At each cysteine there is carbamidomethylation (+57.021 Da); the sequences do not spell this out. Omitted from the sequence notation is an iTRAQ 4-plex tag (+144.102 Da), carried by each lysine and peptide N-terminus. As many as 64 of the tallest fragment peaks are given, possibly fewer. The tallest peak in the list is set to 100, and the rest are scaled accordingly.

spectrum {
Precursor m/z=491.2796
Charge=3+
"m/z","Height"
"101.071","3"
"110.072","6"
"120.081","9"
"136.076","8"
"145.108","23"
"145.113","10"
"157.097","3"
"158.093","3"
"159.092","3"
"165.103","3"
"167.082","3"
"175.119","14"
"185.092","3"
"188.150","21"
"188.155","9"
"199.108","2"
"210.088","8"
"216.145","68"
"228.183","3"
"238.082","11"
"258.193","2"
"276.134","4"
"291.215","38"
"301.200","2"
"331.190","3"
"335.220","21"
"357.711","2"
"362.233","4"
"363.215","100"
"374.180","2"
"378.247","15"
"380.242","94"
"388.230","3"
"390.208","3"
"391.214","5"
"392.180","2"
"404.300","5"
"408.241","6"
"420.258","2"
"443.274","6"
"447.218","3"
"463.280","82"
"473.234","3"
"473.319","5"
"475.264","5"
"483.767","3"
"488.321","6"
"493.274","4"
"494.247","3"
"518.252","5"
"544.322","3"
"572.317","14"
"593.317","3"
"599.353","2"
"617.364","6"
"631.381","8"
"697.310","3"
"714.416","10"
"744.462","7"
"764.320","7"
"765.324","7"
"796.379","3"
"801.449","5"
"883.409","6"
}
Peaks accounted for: cleaved tag (145.108), y1 (175.119), b4 (572.317), y6 (714.416), y4 (488.321), b3 (443.274), y5 (617.364), y7 (801.449), y1-17 (158.093), a4 (544.322), y6^2 (357.711), b1 (258.193), y5-18 (599.353)
Top candidate: LANEVSPETVLR [0.90]
Chemical formula: C61[13C]3H110N17[15N]O21 | Mass error: +0.4 ppm | Precursor neutral mass: 1470.817 Da | Specificity: one end was not made by the enzyme

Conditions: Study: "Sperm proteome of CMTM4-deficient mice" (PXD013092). The sample material stems from Mus musculus. Recorded for this sample: material: sperm; itraq mix: Cmtm4 knockout and wild type. The enzyme used for digestion was trypsin. Instrument: Q Exactive.